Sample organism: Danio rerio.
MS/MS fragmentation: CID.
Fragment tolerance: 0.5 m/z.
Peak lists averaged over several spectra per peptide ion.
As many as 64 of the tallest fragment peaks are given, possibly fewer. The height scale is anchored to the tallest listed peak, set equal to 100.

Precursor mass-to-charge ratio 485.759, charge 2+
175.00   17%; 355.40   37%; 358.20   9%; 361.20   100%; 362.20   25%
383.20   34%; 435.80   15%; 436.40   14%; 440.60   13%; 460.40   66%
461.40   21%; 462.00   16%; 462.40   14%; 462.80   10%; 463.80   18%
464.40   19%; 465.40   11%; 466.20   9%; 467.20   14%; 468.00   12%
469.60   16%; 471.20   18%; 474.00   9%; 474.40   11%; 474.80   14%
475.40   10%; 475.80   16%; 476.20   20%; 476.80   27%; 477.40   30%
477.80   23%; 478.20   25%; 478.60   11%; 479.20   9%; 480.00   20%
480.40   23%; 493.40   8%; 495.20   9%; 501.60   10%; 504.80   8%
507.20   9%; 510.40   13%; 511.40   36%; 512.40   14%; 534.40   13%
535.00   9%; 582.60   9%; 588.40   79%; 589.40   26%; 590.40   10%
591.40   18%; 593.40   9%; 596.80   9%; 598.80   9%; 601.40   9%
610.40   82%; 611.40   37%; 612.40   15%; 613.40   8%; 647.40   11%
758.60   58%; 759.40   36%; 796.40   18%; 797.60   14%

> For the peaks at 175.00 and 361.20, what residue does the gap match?
Delta = 186.20; match: tryptophan (W) (residue mass 186.08).

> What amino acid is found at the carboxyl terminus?
R = arginine.

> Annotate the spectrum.
y1 +R 175.00; y2 +W 361.20; y3 +V 460.40; y4 +Q 588.40; y6 +GL 758.60; b4 383.20; b5 +Q 511.40; b6 +V 610.40; b7 +W 796.40; b5-H2O 493.40; b6-NH3 593.40; parent-H2O²⁺ 476.80; y2 isotope 362.20; y3 isotope 461.40; b5 isotope 512.40; y4 isotope 589.40; b6 isotope 611.40; y6 isotope 759.40

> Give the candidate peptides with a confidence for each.
Q[-17.0265]TGLQVWR
Confidence: 98%

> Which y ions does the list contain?
y1, y2, y3, y4 and y6.

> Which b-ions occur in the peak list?
b4, b5, b6 and b7.

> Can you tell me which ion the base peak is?
The ion y2 gives the peak at m/z 361.20; it corresponds to the last 2 residues (WR), charge 1+.